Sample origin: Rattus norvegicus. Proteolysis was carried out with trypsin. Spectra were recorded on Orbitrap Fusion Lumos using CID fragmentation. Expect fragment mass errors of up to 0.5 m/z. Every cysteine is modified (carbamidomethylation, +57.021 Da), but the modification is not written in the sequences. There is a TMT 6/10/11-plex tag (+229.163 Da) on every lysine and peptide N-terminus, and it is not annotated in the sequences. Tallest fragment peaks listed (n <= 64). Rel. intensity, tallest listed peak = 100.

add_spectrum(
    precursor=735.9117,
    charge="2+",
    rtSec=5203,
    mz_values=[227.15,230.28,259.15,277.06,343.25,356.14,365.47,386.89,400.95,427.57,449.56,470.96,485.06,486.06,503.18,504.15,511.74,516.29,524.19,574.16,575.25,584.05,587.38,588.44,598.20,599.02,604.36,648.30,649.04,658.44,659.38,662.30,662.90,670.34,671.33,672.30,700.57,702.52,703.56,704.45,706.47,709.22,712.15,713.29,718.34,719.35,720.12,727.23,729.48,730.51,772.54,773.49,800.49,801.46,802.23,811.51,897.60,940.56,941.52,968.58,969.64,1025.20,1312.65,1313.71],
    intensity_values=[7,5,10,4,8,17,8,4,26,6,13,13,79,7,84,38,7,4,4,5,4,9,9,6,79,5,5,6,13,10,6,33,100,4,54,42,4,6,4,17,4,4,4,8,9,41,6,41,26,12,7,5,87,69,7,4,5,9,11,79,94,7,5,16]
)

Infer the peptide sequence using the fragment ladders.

A neutral mass of 1469.809 Da follows from the precursor at m/z 735.9117 with charge 2+.

The y ladder begins at 19.018 (water plus a proton) and is read from the C-terminus:
y2 277.06: +258.04 = maybe E + E
y4 503.18: +226.12 = a gap consistent with E + P, or L/I + L/I
y5 574.16: +70.98 = A
y6 671.33: +97.17 = P
Last y ion to whole peptide (MH+): 799.49 = an unresolved gap

b-ion series, N-terminus onward, starting at 1.007 (a proton):
b1 587.38: +586.37 = K(+229.16) with the terminal +229.16
b2 658.44: +71.06 = A
b3 729.48: +71.04 = A
b4 800.49: +71.01 = A
b5 897.60: +97.11 = P
b6 968.58: +70.98 = A

What the steps support is KAAAPA[gap 226.12][gap 258.04]; they leave the rest open.

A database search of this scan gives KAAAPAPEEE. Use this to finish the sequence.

226.12: PE, 226.095 by calculation
258.04: EE, 258.085 by calculation
Whole peptide: calculated 1469.813 Da, measured 1469.809.

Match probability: 99%
Fragment annotation: y2-H2O (259.15) | y2 (277.06) | b5²⁺ (449.56) | b6²⁺ (485.06) | y4 (503.18) | y4 13C (504.15) | y5 (574.16) | b1 (587.38) | b2 (658.44) | b2 13C (659.38) | b9²⁺ (662.30) | y6 (671.33) | p-H2O²⁺ (727.23) | b3 (729.48) | b3 13C (730.51) | a4 (772.54) | b4 (800.49) | b5 (897.60) | a6 (940.56) | b6 (968.58)